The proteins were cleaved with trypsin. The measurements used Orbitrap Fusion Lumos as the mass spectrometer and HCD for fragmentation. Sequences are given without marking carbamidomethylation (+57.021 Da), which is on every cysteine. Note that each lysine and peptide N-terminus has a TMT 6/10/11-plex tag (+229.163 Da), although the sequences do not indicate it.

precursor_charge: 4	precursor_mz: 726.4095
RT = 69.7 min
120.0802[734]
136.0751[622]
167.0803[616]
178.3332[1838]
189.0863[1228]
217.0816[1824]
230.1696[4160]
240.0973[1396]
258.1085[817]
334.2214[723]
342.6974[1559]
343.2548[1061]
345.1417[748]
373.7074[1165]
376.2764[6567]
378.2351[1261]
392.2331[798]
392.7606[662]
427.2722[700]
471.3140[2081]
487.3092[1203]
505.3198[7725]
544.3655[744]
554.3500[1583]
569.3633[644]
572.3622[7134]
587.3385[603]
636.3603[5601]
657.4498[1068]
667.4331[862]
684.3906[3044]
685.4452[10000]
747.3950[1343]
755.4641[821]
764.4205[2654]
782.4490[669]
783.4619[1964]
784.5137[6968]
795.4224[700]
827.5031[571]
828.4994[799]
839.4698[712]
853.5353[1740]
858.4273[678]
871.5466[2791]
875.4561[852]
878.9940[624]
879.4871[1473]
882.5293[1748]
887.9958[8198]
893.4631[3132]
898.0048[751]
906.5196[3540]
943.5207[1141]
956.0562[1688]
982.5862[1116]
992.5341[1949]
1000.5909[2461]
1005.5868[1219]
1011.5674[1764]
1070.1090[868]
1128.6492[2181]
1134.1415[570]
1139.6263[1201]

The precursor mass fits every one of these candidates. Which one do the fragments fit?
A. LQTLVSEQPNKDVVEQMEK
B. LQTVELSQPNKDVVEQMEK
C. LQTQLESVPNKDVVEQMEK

The answer is LQTLVSEQPNKDVVEQMEK, option A. Compare the matched b and y ions: 22 for A, 19 for B and 18 for C.

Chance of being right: 99%
Explained peaks:
685.4452,b4
887.9958,y11++
505.3198,y2
572.3622,b3
784.5137,b5
376.2764,y1
636.3603,y3
230.1696,whole tag
906.5196,b12++
893.4631,y5
684.3906,internal PNKD
871.5466,b6
764.4205,y4
1000.5909,b7
1128.6492,b8
471.3140,b2
783.4619,internal PNKDV
992.5341,y6
217.0816,internal SE
882.5293,internal PNKDVV
853.5353,b6-H2O
956.0562,b13++
554.3500,b3-H2O
879.4871,y11-NH3++
240.0973,internal EQ-H2O
747.3950,y4-NH3
189.0863,internal SE-CO
1005.5868,b14++
487.3092,y2-H2O
373.7074,y4-H2O++
982.5862,b7-H2O
657.4498,a4
343.2548,b1
1070.1090,b15++
667.4331,b4-H2O
875.4561,y5-H2O
258.1085,internal EQ
898.0048,b12-NH3++
345.1417,internal SEQ
544.3655,a3
839.4698,y10++
782.4490,y9++
569.3633,internal PNK
878.9940,y11-H2O++
587.3385,internal NKD
1134.1415,b16++